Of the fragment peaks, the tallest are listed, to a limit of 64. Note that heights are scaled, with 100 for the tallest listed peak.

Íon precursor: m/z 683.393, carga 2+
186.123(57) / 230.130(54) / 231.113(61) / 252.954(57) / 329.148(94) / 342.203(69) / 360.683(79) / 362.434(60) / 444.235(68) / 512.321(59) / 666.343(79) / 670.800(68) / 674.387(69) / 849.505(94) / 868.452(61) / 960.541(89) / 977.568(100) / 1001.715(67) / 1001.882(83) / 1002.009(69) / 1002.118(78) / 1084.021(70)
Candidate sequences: {"QFLQDLLTLFK": "60%", "another sequence or form": "40%"}
Measured neutral mass: 1364.771 Da
Annotation:
977.568	y(8)
849.505	y(7)
960.541	y(8)-17
674.387	prec-18^2
342.203	int DLL

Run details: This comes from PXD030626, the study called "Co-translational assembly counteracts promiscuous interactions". In terms of species, the sample is from Saccharomyces cerevisiae. Sample conditions: material: affinity pull-down eluate. Cleavage enzyme: trypsin. For these measurements the instrument was Orbitrap Fusion Lumos. Charge deconvolution was applied to those fragments whose charge was readable.